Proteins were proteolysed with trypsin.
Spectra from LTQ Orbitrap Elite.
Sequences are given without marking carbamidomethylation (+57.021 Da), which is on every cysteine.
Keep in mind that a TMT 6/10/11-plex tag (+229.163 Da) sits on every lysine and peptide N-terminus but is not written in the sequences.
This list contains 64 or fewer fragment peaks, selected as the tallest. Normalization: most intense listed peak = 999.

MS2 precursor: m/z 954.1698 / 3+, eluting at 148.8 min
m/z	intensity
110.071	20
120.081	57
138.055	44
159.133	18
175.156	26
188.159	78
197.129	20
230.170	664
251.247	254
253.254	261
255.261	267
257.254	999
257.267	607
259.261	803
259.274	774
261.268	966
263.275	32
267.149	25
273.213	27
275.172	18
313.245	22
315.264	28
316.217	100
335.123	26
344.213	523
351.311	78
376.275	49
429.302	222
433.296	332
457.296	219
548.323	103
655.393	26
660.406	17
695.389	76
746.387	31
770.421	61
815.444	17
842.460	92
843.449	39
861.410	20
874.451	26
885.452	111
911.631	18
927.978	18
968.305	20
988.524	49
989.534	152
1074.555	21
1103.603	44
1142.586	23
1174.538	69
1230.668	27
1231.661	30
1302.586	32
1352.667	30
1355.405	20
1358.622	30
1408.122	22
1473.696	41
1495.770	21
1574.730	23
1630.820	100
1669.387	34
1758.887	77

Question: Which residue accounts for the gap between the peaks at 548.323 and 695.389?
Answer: A residue mass of 147.068, that of phenylalanine (F), matches the observed gap of 147.066.

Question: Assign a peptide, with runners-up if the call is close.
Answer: NLPTDDGKESDQIFFFDGK [0.99]

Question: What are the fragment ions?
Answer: 120.081 = Imm-F; 230.170 = intact tag; 316.217 = a1; 344.213 = b1; 376.275 = y1; 429.302 = a2; 433.296 = y2; 457.296 = b2; 548.323 = y3; 655.393 = b4; 695.389 = y4; 770.421 = b5; 842.460 = y5; 885.452 = b6; 927.978 = b13-NH3++; 988.524 = y13++; 989.534 = y6; 1074.555 = b15-H2O++; 1230.668 = y8; 1231.661 = y8 13C; 1630.820 = b11; 1758.887 = b12